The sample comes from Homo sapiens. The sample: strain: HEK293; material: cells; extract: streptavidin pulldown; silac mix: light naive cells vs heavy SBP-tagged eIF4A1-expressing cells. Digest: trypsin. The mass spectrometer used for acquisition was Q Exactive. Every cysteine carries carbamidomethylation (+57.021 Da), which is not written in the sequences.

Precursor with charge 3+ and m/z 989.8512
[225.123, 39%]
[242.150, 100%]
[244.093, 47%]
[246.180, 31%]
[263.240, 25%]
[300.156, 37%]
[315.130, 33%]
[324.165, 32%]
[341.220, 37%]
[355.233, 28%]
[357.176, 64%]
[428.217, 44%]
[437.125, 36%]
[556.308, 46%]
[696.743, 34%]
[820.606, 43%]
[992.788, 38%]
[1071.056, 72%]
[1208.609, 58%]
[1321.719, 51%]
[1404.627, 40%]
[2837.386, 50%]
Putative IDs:
1. IQDALSTVLQYAEDVLSGK[Label:13C(6)15N(2)]VSADNTVGR[Label:13C(6)15N(4)] [55%]
Fragment assignments:
[225.123, 39%] "b2-NH3"
[242.150, 100%] "b2"
[244.093, 47%] "internal-QD"
[246.180, 31%] "unassigned"
[263.240, 25%] "unassigned"
[300.156, 37%] "internal-DAL"
[315.130, 33%] "internal-QDA"
[324.165, 32%] "unassigned"
[341.220, 37%] "y3"
[355.233, 28%] "unassigned"
[357.176, 64%] "b3"
[428.217, 44%] "b4"
[437.125, 36%] "unassigned"
[556.308, 46%] "y5"
[696.743, 34%] "unassigned"
[820.606, 43%] "unassigned"
[992.788, 38%] "unassigned"
[1071.056, 72%] "unassigned"
[1208.609, 58%] "unassigned"
[1321.719, 51%] "y13"
[1404.627, 40%] "unassigned"
[2837.386, 50%] "unassigned"